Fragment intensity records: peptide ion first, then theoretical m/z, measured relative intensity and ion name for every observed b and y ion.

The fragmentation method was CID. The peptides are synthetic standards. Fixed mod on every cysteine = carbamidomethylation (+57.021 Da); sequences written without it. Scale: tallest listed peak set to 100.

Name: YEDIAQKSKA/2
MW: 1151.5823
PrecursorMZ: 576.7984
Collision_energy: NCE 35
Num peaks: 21
218.150 6 y2
293.113 45 b2
305.182 10 y3
316.690 2 y6^2
373.232 7 y7^2
408.140 91 b3
430.745 50 y8^2
433.277 22 y4
468.227 2 b8^2
495.267 24 y9^2
521.224 17 b4
532.275 73 b9^2
561.336 27 y5
592.261 10 b5
632.373 100 y6
720.320 18 b6
745.457 38 y7
848.415 9 b7
860.484 89 y8
935.447 36 b8
989.526 6 y9

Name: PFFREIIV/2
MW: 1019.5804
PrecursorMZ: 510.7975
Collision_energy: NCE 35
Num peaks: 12
231.170 10 y2
245.128 5 b2
339.174 3 b5^2
395.716 56 b6^2
452.258 100 b7^2
548.298 2 b4
629.398 2 y5
677.341 3 b5
776.466 16 y6
790.425 46 b6
903.509 19 b7
923.535 3 y7

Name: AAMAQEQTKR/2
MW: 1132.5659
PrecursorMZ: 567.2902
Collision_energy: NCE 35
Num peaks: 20
175.119 12 y1
274.122 10 b3
303.214 4 y2
331.185 2 y5^2
345.159 6 b4
395.214 5 y6^2
404.262 11 y3
430.733 35 y7^2
473.218 3 b5
496.253 100 y8^2
531.772 14 y9^2
532.320 38 y4
602.260 4 b6
661.363 33 y5
730.319 2 b7
789.421 41 y6
831.367 3 b8
860.458 28 y7
959.461 11 b9
991.499 9 y8

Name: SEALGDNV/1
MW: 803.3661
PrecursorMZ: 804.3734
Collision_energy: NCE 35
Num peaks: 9
288.119 15 b3
347.156 1 y3
401.203 17 b4
404.178 13 y4
458.225 10 b5
517.262 71 y5
573.251 44 b6
588.299 100 y6
687.294 57 b7

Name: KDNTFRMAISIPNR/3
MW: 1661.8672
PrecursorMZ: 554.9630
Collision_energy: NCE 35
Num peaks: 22
175.119 2 y1
244.129 2 b2
250.153 4 y4^2
381.698 2 b6^2
386.215 23 y3
447.219 1 b7^2
482.737 5 b8^2
499.299 7 y4
529.300 2 y9^2
539.279 3 b9^2
582.795 5 b10^2
586.331 29 y5
602.835 5 y10^2
639.337 7 b11^2
653.358 9 y11^2
699.415 9 y6
710.380 35 y12^2
744.885 3 b13^2
767.893 100 y13^2
770.452 4 y7
901.492 3 y8
964.467 1 b8